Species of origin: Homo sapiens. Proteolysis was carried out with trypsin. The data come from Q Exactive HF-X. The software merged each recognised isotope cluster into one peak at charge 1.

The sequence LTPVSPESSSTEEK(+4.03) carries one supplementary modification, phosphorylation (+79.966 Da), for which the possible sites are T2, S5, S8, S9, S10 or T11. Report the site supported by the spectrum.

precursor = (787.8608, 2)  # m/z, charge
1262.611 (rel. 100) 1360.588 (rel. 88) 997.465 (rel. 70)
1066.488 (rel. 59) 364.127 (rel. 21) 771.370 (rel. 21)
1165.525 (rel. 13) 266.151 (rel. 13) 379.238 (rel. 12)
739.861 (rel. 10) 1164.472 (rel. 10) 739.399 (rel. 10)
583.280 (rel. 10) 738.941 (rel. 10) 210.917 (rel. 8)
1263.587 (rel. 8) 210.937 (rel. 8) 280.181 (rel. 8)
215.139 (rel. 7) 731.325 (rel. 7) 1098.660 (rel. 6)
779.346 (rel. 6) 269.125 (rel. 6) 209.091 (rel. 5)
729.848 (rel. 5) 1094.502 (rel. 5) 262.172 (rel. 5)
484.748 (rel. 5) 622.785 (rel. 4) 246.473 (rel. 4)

The modification is assigned to S5: LTPVS(+79.97)PESSSTEEK(+4.03). A modification at S5 accounts for b(2) at 215.139, y(10) at 1164.472 and y(12) at 1360.588, whereas one at T2 does not. y(7) at 771.370 and y(9) at 997.465 can be matched with the modification on S5, but not with it on S8. Ion(s) y(7) at 771.370 and y(9) at 997.465: match for S5, no match for S9.

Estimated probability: 0.99
Fragment assignments: 1262.611 [y(12)-98]; 1360.588 [y(12)]; 997.465 [y(9)]; 1066.488 [y(10)-98]; 364.127 [internal PVS(+79.97)]; 771.370 [y(7)]; 1164.472 [y(10)]; 583.280 [y(11)-98^2]; 280.181 [y(2)]; 215.139 [b(2)]; 731.325 [y(13)^2]; 779.346 [p-17^2]; 262.172 [y(2)-18]